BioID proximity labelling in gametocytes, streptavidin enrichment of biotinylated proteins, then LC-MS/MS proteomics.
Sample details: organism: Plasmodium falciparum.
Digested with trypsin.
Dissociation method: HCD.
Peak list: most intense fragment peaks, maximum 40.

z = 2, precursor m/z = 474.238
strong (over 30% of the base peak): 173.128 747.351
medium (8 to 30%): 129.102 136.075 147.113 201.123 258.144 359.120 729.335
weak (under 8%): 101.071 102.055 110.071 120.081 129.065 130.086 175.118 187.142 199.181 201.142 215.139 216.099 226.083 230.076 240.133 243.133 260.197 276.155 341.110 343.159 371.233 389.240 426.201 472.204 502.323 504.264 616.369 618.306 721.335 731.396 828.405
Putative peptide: SLENDIEK
Confidence in the match: good, 95%
Not ruled out: none found
Modified residues: none
Molecular formula: C39H66N10O17
Monoisotopic mass: 946.4607 Da
Bonds covered: 6 of 7
Precursor neutral mass: 946.461 Da
Peak labels: y1 = 147.113, y2 = 276.155, y3 = 389.240, y4 = 504.264, y5 = 618.306, y6 = 747.351, b2 = 201.123, y1-18 = 129.102, y1-17 = 130.086, y2-18 = 258.144, y3-18 = 371.233, y6-18 = 729.335, b4-18 = 426.201, a2 = 173.128, int LE-28 = 215.139, int ND = 230.076, int LE = 243.133, int END-18 = 341.110, int NDI = 343.159, int END = 359.120, int LEND = 472.204, immonium E = 102.055